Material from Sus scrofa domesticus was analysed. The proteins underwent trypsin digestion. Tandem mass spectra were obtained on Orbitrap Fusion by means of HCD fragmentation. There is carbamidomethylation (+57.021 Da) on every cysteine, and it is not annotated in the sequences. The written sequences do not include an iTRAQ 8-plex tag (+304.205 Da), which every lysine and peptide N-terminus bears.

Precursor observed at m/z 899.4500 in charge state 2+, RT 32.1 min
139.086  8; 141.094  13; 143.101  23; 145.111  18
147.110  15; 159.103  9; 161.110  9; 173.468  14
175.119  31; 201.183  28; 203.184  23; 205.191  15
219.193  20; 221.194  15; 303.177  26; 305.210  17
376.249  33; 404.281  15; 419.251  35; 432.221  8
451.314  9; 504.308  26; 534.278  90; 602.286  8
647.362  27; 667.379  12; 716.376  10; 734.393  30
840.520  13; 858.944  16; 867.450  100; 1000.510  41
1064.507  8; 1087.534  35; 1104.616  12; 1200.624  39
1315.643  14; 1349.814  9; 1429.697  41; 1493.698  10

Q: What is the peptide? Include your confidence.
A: NDLSPTTVM(ox)SEGAR
Confidence in the match: very high
Not ruled out: n/a

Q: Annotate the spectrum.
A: y1 +R 175.119 | y3 +GA 303.177 | y4 +E 432.221 | y10 1064.507 | b1 +N 419.251 | b2 +D 534.278 | b3 +L 647.362 | b4 +S 734.393 | y6-64 602.286 | y11-64 1087.534 | y12-64 1200.624 | y13-64 1315.643 | b4-18 716.376 | p-64^2 867.450 | whole tag 305.210

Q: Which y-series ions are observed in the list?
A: y1, y3, y4 and y10.

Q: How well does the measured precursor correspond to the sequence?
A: The calculated value is m/z 899.4513, and the resulting error is -1.5 ppm.

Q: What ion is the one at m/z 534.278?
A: Identity of m/z 534.278: b2 - the first 2 residues (ND), charge 1+.